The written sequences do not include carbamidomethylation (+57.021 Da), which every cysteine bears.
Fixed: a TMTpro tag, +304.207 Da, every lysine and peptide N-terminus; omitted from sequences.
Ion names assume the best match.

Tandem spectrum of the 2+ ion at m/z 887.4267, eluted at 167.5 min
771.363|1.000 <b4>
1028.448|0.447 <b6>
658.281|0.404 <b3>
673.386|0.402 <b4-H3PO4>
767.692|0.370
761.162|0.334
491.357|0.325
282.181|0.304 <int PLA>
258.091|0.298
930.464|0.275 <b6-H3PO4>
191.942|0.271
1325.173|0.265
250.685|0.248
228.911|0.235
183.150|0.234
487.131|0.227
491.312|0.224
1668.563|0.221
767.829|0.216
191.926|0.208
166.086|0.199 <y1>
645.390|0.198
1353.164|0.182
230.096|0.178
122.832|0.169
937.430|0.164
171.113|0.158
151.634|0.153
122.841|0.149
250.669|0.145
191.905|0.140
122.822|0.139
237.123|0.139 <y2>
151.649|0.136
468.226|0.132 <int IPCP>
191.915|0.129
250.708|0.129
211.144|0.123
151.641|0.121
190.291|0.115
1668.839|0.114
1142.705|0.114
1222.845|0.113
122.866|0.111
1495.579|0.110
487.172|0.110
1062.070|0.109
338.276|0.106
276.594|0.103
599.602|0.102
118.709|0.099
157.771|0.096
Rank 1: S(+79.97)GEIPCPLAVEAF (75%)

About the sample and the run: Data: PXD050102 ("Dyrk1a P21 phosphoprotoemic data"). Organism: Mus musculus. Experimental condition: material: whole brain; time: postnatal day 21; extract: phosphopeptide immunoaffinity enrichment. Proteins were digested with trypsin. The mass spectrometer used was Orbitrap Fusion, with HCD as the fragmentation method.